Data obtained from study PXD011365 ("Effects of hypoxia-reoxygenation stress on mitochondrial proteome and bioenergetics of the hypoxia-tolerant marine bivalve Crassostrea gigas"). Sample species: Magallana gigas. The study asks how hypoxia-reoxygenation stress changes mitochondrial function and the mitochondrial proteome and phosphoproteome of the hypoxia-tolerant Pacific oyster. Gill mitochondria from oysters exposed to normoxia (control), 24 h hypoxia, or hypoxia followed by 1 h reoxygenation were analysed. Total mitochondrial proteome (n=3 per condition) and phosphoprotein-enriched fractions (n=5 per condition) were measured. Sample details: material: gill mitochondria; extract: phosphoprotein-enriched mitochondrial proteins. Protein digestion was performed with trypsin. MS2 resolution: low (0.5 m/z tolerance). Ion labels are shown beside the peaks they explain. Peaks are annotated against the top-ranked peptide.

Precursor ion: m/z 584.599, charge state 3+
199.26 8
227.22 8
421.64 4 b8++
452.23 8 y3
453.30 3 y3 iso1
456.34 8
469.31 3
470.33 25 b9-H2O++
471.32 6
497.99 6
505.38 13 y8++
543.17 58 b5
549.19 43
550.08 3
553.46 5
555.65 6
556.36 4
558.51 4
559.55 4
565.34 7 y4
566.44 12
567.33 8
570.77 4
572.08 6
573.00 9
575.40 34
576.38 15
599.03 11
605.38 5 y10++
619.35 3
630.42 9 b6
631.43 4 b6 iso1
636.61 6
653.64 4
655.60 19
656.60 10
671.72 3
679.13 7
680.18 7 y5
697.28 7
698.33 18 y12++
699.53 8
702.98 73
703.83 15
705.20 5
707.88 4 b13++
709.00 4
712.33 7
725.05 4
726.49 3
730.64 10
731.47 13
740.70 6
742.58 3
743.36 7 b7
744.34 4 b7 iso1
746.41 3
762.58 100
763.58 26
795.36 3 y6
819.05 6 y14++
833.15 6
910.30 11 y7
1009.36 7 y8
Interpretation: DNQANSIVDDDINYR (firm)
PTMs: none
Matched intensity: 27%
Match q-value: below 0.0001
Stretches of unproven order: N2-Q3, A4-N5, Y14-R15